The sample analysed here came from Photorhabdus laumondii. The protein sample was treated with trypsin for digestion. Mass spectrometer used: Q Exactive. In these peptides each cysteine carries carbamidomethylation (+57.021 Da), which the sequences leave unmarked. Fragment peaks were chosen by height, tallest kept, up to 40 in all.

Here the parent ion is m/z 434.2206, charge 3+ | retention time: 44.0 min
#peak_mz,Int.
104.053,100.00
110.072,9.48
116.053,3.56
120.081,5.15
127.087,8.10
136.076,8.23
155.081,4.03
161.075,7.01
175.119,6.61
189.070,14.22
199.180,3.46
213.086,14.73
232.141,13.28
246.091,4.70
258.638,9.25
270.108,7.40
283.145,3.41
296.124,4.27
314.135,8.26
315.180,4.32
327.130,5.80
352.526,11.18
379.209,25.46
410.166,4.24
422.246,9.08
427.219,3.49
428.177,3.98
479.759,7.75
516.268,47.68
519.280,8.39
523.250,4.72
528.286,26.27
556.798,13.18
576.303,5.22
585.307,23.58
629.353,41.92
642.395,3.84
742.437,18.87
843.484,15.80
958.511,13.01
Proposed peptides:
1) MGGPDTLLHFGR, probability 0.99
Modified residues: none
Formula: C57H89N17O16S
Error: +0.4 ppm
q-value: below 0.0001
Species: Photorhabdus laumondii
Stretches of unproven order: none
Peaks accounted for: 175.119 -> y1, 232.141 -> y2, 379.209 -> y3, 516.268 -> y4, 258.638 -> y4++, 629.353 -> y5, 315.180 -> y5++, 742.437 -> y6, 843.484 -> y7, 422.246 -> y7++, 958.511 -> y8, 479.759 -> y8++, 528.286 -> y9++, 352.526 -> y9+++, 556.798 -> y10++, 585.307 -> y11++, 189.070 -> b2, 246.091 -> b3, 519.280 -> y9-H2O++, 576.303 -> y11-H2O++, 161.075 -> a2, 127.087 -> internal-GP-CO, 155.081 -> internal-GP, 213.086 -> internal-PD, 270.108 -> internal-GPD, 296.124 -> internal-PDT-H2O, 314.135 -> internal-PDT, 327.130 -> internal-GGPD, 427.219 -> internal-PDTL, 104.053 -> immonium M, 110.072 -> immonium H, 120.081 -> immonium F